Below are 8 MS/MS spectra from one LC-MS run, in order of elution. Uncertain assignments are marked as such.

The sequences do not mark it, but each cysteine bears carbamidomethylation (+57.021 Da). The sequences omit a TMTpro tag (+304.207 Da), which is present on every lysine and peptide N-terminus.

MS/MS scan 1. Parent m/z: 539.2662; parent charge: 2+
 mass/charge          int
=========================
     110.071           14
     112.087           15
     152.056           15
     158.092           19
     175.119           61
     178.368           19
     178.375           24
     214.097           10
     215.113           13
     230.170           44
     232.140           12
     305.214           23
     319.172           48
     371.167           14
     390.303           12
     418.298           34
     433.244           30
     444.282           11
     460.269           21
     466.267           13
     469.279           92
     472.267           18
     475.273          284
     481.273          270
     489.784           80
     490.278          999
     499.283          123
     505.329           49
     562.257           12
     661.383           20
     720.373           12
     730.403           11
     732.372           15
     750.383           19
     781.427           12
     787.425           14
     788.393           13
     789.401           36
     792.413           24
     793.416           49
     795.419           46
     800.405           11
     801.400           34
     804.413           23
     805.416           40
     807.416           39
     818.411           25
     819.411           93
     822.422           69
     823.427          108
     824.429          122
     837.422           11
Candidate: LSSS(+79.97)SGR
Est. probability: 20%
Runners-up: ISSS(+79.97)SGR (20%); LSS(+79.97)SSGR (20%)
Annotated peaks for the first candidate: parent-98^2+ = 490.278, y1 = 175.119, b2 = 505.329, y3 = 319.172, b1 = 418.298, cleaved tag = 305.214, b4-98 = 661.383, y1-17 = 158.092, imm(R-17) = 112.087, y2-17 = 215.113, a1 = 390.303, y2 = 232.140, y6-98 = 562.257

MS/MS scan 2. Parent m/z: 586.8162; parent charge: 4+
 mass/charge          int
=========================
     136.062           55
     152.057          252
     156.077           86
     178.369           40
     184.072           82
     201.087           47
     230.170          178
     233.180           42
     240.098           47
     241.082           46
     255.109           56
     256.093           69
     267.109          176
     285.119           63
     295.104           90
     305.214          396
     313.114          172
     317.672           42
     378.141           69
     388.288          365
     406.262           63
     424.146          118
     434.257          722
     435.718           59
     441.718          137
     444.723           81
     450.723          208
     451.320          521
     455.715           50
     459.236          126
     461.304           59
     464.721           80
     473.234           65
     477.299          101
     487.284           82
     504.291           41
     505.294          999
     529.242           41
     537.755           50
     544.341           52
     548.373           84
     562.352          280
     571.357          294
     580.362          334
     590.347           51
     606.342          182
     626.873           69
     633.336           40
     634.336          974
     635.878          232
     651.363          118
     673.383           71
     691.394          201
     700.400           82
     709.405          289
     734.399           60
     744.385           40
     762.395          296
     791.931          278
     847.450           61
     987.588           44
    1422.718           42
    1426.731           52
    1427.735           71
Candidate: EAEQGS(-18.01)GEEKEEK
Est. probability: 85%
Runners-up: none
Annotated peaks: b2 = 505.294, b3 = 634.336, b1 = 434.257, y1 = 451.320, cleaved tag = 305.214, y2 = 580.362, b4 = 762.395, y4^2+ = 571.357, y3 = 709.405, y2-18 = 562.352, y9^2+ = 791.931, y5^2+ = 635.878, y3-18 = 691.394, a3 = 606.342, int(GS(-18.01)GE) = 313.114, a2 = 477.299, y6^2+ = 700.400, b2-18 = 487.284, int(GS(-18.01)G) = 184.072, int(S(-18.01)GE) = 256.093, y5-18^2+ = 626.873, a1 = 406.262, y10-17^2+ = 847.450, a4 = 734.399, int(QGS(-18.01)) = 255.109, int(AE) = 201.087, b4-18 = 744.385

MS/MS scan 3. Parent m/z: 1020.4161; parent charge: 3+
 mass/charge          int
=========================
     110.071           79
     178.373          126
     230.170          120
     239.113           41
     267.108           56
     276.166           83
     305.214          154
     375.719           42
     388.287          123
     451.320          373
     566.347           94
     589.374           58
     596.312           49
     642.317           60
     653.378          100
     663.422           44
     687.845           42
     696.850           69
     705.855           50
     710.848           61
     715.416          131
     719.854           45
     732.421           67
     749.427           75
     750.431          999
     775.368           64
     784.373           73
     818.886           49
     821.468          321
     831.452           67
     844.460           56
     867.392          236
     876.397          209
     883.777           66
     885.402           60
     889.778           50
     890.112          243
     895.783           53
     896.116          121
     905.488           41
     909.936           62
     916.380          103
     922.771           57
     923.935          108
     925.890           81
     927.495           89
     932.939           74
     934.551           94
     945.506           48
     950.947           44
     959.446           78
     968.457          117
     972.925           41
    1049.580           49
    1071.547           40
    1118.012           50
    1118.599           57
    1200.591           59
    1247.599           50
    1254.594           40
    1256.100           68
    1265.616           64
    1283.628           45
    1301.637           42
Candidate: QRGS(+79.97)ETGS(+79.97)ET(+79.97)HES(+79.97)DLAPSDK
Est. probability: 75%
Runners-up: QRGSET(+79.97)GS(+79.97)ET(+79.97)HES(+79.97)DLAPSDK (10%); QRGS(+79.97)ET(+79.97)GS(+79.97)ETHES(+79.97)DLAPSDK (5%)
Annotated peaks for the first candidate: y4 = 750.431, y1 = 451.320, y5 = 821.468, cleaved tag = 305.214, b4-98 = 715.416, y3 = 653.378, y6 = 934.551, y2 = 566.347, imm(H) = 110.071, y4-18 = 732.421, b2 = 589.374, y8-98 = 1118.599, b5-98 = 844.460, int(HE) = 267.108, y7 = 1049.580, b6-98 = 945.506, y4^2+ = 375.719, int(HE-28) = 239.113

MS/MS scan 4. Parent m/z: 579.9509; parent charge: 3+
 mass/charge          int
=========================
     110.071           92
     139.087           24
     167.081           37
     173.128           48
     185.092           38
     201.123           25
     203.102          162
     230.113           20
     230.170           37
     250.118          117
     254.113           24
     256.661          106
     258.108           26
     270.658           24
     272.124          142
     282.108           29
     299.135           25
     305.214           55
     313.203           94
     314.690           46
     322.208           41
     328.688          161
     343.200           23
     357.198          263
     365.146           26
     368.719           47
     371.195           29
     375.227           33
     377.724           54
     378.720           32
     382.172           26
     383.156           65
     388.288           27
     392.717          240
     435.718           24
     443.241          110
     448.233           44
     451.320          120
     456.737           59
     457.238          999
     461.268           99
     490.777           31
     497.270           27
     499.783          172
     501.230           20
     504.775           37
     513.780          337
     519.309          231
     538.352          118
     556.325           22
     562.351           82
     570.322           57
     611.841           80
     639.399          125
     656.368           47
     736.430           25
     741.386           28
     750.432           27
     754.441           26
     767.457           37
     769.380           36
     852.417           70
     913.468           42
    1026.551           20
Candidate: VDHGAEIITQS(+79.97)PS
Est. probability: 65%
Runners-up: VDHGAEIIT(+79.97)QSPS (30%)
Annotated peaks for the first candidate: b6^2+ = 457.238, b7^2+ = 513.780, b4^2+ = 357.198, b5^2+ = 392.717, b2 = 519.309, y2 = 203.102, b3^2+ = 328.688, y3-98 = 272.124, imm(H) = 110.071, b9-18^2+ = 611.841, b8^2+ = 570.322, cleaved tag = 305.214, b3 = 656.368, b6-18^2+ = 448.233, b6 = 913.468, y2-18 = 185.092, b7-18^2+ = 504.775, int(GAEI) = 371.195, int(GAE) = 258.108, int(ITQ) = 343.200, b7 = 1026.551, int(TQ) = 230.113, y5-98 = 501.230

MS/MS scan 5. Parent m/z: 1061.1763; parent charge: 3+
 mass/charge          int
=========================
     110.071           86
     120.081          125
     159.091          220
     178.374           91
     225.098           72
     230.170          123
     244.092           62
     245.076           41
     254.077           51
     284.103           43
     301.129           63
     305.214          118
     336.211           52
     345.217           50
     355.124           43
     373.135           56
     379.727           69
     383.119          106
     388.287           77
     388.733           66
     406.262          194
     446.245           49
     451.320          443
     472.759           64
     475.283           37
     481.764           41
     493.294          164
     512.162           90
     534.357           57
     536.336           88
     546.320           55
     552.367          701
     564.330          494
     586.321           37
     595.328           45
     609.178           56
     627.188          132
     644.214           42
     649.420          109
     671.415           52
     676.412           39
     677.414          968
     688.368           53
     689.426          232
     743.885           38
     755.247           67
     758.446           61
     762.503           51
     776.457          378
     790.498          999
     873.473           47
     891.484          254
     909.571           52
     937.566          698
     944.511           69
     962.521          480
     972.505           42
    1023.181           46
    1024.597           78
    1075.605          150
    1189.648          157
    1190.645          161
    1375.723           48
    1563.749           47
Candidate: TSAP(+15.99)VY(+79.97)QQPQQQQMTSSYGGYK
Est. probability: 40%
Runners-up: TSAPVY(+79.97)QQPQQQQM(+15.99)TSSYGGYK (10%)
Annotated peaks for the first candidate: b3 = 564.330, y1 = 451.320, b5 = 776.457, y5 = 891.484, b1 = 406.262, b2 = 493.294, cleaved tag = 305.214, a3 = 536.336, b5-18 = 758.446, b3-18 = 546.320, y3^2+ = 336.211, y3 = 671.415, y5^2+ = 446.245, b2-18 = 475.283

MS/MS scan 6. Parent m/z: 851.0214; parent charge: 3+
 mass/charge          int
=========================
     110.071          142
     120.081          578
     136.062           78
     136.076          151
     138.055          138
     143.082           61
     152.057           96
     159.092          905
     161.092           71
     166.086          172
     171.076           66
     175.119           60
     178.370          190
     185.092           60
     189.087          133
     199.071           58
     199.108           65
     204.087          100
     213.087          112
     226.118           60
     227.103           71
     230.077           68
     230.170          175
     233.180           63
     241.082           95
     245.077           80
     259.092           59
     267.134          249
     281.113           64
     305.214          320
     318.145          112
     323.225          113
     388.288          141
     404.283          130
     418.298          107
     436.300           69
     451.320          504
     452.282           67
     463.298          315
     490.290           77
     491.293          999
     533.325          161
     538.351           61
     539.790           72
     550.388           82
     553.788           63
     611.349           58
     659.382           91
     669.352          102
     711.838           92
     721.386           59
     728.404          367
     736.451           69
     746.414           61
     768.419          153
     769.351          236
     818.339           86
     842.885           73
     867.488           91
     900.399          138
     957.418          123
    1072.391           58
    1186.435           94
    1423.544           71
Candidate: WPAS(+79.97)PGSHSNDDFDNWSTF
Est. probability: 50%
Runners-up: WPASPGS(+79.97)HSNDDFDNWSTF (45%)
Annotated peaks for the first candidate: b1 = 491.293, imm(W) = 159.092, imm(F) = 120.081, b4-98 = 728.404, cleaved tag = 305.214, a1 = 463.298, y2 = 267.134, b12-98^2+ = 769.351, y1 = 166.086, imm(H) = 110.071, b14-98^2+ = 900.399, int(ST) = 189.087, b15-98^2+ = 957.418, b11-98^2+ = 711.838, b3 = 659.382, b12^2+ = 818.339, b13-98^2+ = 842.885, int(ST-28) = 161.092, int(ND) = 230.077, int(ST-18) = 171.076, b8-98^2+ = 553.788

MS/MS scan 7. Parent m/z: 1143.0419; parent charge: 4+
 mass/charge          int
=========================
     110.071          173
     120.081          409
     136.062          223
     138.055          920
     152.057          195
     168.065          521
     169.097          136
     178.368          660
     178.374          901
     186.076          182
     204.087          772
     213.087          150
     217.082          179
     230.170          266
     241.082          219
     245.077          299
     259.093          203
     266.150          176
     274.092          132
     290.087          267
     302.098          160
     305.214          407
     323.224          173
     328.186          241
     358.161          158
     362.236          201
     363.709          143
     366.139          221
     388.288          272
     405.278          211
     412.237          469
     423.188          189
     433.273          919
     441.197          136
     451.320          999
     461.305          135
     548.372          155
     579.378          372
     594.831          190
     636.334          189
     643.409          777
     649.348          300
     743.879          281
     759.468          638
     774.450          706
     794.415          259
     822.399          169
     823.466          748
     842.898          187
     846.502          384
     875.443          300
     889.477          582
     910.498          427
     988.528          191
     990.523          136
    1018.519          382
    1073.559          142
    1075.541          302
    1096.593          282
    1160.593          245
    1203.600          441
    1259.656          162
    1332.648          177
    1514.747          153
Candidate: PLMQDEGQES(+79.97)LEEELDVLVLDDEGNQVSYSPM(+15.99)QK
Est. probability: 85%
Runners-up: none
Annotated peaks: y1 = 451.320, y4 = 823.466, b4 = 774.450, y4-64 = 759.468, b5 = 889.477, y4^2+ = 412.237, b8 = 1203.600, y5 = 910.498, cleaved tag = 305.214, y5-64 = 846.502, b6 = 1018.519, y2 = 579.378, b7 = 1075.541, y7-64 = 1096.593, y7 = 1160.593, int(LDV) = 328.186, b9 = 1332.648, y8 = 1259.656, int(DEG) = 302.098, int(ELD) = 358.161, b11-98 = 1514.747, y3^2+ = 363.709, y6 = 1073.559, a6 = 990.523

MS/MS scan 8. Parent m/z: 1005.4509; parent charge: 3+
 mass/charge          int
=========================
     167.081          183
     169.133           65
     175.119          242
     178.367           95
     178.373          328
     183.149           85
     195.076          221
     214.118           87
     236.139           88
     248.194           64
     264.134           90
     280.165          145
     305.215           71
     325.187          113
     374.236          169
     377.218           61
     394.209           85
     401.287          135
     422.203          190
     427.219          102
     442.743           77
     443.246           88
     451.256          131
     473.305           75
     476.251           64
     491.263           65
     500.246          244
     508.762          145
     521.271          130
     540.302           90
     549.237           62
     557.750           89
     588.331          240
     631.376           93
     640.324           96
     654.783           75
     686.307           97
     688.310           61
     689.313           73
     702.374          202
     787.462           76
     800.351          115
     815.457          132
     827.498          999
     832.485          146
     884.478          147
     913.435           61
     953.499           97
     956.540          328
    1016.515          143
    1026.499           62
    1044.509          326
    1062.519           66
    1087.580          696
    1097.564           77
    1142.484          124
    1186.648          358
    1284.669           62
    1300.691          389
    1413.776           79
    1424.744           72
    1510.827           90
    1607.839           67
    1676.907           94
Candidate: S(+79.97)VDNLS(+79.97)CPS(+79.97)PLNVMEPVTELIR
Est. probability: 99%
Runners-up: none
Annotated peaks: y7 = 827.498, y9 = 1087.580, y11 = 1300.691, y10 = 1186.648, y8 = 956.540, y1 = 175.119, b3-98 = 588.331, b4-98 = 702.374, y3 = 401.287, b5-98 = 815.457, b7-98 = 1142.484, b4 = 800.351, int(PLN) = 325.187, int(EPVT) = 427.219, b3 = 686.307, y15-98 = 1676.907, y5 = 631.376, int(PVTEL) = 540.302, y13 = 1510.827, int(VTEL) = 443.246, int(NV) = 214.118, y12 = 1413.776, b2-98 = 473.305, cleaved tag = 305.215, int(PS(+79.97)PLNV) = 688.310, b5 = 913.435

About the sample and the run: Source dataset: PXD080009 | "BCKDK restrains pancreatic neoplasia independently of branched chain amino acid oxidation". Origin (species): Mus musculus. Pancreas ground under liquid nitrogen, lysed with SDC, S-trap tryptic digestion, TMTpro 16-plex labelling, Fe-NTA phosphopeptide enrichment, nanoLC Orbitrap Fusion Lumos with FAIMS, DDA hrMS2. Experimental condition: material: pancreas tissue; extract: phosphopeptide enrichment (Fe-NTA). Protease used: trypsin. Spectra were acquired by HCD fragmentation; the instrument was Orbitrap Fusion Lumos.